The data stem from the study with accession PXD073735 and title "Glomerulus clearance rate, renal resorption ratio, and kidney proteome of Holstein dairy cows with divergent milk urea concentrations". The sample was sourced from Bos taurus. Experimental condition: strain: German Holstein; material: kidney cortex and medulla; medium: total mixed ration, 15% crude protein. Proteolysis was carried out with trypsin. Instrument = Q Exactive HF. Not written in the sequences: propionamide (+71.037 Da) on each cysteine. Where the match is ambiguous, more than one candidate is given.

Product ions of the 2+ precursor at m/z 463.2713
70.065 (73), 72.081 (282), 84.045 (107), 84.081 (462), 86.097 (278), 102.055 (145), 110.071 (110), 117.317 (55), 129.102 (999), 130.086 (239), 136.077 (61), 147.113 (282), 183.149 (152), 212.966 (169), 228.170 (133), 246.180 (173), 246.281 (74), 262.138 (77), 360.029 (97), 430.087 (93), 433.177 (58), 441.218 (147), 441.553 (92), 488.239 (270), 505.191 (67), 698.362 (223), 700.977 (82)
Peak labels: 147.113 -> y1 +K, 262.138 -> y2 +D, 488.239 -> y4 +PE, 698.362 -> y6 +PI, 228.170 -> b2 +KV, 129.102 -> y1-H2O, 130.086 -> y1-NH3, 70.065 -> imm(P), 72.081 -> imm(V), 84.045 -> imm(E-H2O), 84.081 -> imm(K-NH3), 86.097 -> imm(L/I), 102.055 -> imm(E)
Candidates:
#1 KVPIPEDK (confidence 0.98)
Monoisotopic mass: 924.5280 Da
Precursor mass error: +0.0 ppm
Backbone bonds with an ion: 4 of 7
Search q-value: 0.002
Neutral mass: 924.528 Da
Cleavage: one end was not made by the enzyme